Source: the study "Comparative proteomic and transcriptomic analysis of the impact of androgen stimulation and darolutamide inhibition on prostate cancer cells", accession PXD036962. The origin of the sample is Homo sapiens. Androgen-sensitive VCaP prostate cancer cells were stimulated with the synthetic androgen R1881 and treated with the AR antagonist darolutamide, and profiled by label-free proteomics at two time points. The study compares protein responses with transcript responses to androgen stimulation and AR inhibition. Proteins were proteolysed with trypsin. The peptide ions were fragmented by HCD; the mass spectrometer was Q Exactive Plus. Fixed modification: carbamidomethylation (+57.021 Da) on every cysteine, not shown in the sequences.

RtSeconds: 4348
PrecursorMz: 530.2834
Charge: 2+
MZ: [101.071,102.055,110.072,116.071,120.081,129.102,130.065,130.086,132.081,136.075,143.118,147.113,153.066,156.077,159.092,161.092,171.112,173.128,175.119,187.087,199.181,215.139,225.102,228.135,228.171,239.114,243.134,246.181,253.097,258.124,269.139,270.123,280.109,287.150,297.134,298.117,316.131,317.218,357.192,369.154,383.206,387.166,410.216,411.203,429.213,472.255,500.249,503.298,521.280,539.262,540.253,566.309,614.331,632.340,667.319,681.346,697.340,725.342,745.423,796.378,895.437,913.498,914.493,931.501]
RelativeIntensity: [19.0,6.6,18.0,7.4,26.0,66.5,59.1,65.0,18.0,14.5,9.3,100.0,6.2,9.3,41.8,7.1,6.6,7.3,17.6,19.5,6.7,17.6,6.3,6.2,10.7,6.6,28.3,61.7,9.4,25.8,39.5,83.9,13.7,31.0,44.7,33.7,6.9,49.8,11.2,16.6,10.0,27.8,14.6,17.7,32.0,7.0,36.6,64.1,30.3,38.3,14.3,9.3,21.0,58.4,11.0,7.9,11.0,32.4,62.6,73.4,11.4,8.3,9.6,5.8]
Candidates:
1. QWLEWAVK: 99%
Modifications: none | Elemental formula: C52H74N12O12 | Monoisotopic mass: 1058.5549 Da | Mass error: -2.5 ppm | Intensity explained: 72% | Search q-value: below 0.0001
Explained peaks: {"147.113": "y1+", "796.378": "b6-H2O+", "129.102": "y1-H2O+", "130.086": "y1-NH3+", "503.298": "y4+", "745.423": "y6+", "246.181": "y2+", "632.340": "y5+", "317.218": "y3+", "297.134": "b2-H2O+", "159.092": "imm W", "539.262": "b4-H2O+", "500.249": "int. LEWA", "298.117": "b2-NH3+", "725.342": "b5-H2O+", "429.213": "int. WLE", "287.150": "a2+", "521.280": "prec-H2O++", "243.134": "int. LE", "387.166": "int. EWA", "258.124": "int. WA", "614.331": "y5-H2O+", "101.071": "a1+", "411.203": "b3-NH3+", "215.139": "int. LE-CO", "369.154": "int. EWA-H2O", "410.216": "b3-H2O+", "895.437": "b7-H2O+", "357.192": "int. WAV", "228.171": "y2-H2O+", "143.118": "int. AV-CO", "913.498": "y7-H2O+", "316.131": "int. EW", "171.112": "int. AV", "102.055": "imm E", "931.501": "y7+"}